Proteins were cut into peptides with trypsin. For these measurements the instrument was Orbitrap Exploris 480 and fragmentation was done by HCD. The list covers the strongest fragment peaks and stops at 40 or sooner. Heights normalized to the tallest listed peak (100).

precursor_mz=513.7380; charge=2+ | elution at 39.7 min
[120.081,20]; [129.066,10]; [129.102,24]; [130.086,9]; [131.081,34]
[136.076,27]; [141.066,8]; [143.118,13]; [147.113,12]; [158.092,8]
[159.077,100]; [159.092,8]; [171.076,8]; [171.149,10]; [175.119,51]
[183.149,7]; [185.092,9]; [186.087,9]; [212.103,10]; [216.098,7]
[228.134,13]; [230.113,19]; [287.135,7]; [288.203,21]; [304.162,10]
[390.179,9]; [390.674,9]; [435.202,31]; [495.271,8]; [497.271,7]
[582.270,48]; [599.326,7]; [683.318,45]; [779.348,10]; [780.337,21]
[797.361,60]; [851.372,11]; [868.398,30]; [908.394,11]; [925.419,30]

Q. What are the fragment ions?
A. 120.08 is F immonium, 129.07 is internal GA, 131.08 is a2, 141.07 is b2-H2O, 158.09 is y1-NH3, 159.08 is b2, 175.12 is y1, 186.09 is internal AN, 212.10 is b3-H2O, 216.10 is internal NT, 230.11 is b3, 287.14 is y2-NH3, 304.16 is y2, 390.18 is y6-H2O^2+, 390.67 is y6-NH3^2+, 435.20 is y3, 582.27 is y4, 683.32 is y5, 779.35 is y6-H2O, 780.34 is y6-NH3, 797.36 is y6, 851.37 is y7-NH3, 868.40 is y7, 908.39 is y8-NH3, 925.42 is y8

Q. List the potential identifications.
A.
  TGANTFMER 99%

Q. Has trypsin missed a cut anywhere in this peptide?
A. Zero missed sites.

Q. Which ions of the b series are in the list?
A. b2 and b3.

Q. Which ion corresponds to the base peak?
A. The ion b2 gives the peak at m/z 159.077; it corresponds to the first 2 residues (TG), charge 1+.

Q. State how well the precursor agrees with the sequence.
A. Computed m/z 513.7373, giving +1.4 ppm error.